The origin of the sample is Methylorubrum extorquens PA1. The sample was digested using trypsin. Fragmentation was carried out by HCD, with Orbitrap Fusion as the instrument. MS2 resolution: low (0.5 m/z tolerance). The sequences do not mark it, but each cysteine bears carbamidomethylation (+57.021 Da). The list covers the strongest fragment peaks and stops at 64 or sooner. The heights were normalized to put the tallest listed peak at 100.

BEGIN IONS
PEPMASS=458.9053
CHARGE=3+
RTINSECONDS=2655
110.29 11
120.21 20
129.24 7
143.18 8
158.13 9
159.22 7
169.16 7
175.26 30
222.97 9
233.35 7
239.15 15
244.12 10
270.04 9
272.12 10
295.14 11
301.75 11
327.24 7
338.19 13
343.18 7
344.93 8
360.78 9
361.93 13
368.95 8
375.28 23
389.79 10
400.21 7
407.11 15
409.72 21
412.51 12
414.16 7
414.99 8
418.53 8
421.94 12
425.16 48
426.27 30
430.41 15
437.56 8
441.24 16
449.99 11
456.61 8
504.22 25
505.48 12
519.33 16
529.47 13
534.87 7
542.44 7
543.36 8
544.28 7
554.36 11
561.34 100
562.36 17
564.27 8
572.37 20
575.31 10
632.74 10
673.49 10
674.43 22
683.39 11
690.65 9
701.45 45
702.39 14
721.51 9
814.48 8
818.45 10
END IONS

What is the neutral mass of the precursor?
It comes to 1373.694 Da, via (m/z − 1.00728) × 3.

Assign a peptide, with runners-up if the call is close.
HTVSFEIGETVR
Posterior probability: 0.99
Close rivals: -

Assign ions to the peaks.
* 175.26 = y(1)
* 375.28 = y(3)
* 504.22 = y(4)
* 561.34 = y(5)
* 674.43 = y(6)
* 519.33 = y(9)++
* 239.15 = b(2)
* 338.19 = b(3)
* 425.16 = b(4)
* 572.37 = b(5)
* 701.45 = b(6)
* 814.48 = b(7)
* 158.13 = y(1)-NH3
* 543.36 = y(5)-H2O
* 554.36 = b(5)-H2O
* 683.39 = b(6)-H2O
* 542.44 = b(10)-H2O++
* 562.36 = y(5) iso1
* 702.39 = b(6) iso1